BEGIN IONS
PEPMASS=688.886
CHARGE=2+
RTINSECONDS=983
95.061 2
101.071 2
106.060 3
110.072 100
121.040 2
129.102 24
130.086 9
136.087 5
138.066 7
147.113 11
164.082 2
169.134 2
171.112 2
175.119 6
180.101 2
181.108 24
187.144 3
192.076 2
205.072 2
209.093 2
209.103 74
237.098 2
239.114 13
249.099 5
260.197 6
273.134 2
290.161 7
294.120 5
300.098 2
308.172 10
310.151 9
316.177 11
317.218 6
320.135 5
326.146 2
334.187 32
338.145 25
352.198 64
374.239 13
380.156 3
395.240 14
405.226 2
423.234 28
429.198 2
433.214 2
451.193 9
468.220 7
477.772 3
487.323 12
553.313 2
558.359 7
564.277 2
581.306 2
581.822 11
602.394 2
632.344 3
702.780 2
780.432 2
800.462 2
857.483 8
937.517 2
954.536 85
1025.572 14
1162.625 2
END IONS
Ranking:
* LTHAPGNGAAIGGLK (prob. 99%)
Modifications: none
Calculated mass: 1375.7572 Da
Intensity explained: 81%
Backbone bonds with an ion: 12 of 14
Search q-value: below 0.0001
Taxon: Aliivibrio salmonicida
Fragment matches: y1 = 147.113, y2 = 260.197, y3 = 317.218, y4 = 374.239, y5 = 487.323, y6 = 558.359, y9 = 800.462, y10 = 857.483, y11 = 954.536, y11++ = 477.772, y12 = 1025.572, y13 = 1162.625, y13++ = 581.822, y14++ = 632.344, b3 = 352.198, b4 = 423.234, y1-H2O = 129.102, y1-NH3 = 130.086, y11-NH3 = 937.517, b3-H2O = 334.187, b4-H2O = 405.226, a2 = 187.144, a4 = 395.240, internal-IG = 171.112, internal-HA-CO = 181.108, internal-HA = 209.103, internal-TH = 239.114, internal-THA = 310.151, internal-PGNG = 326.146, internal-PGNGAA = 468.220, Imm-H = 110.072

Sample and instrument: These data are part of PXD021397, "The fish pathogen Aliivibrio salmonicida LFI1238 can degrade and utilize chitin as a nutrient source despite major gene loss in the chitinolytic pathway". The sample was prepared from Aliivibrio salmonicida LFI1238. Conditions of this sample: strain: LFI1238; medium: minimal medium with 1% beta-chitin as sole carbon source; time: mid-exponential phase. The digest was prepared with trypsin. Mass spectrometer Q Exactive, fragmentation HCD.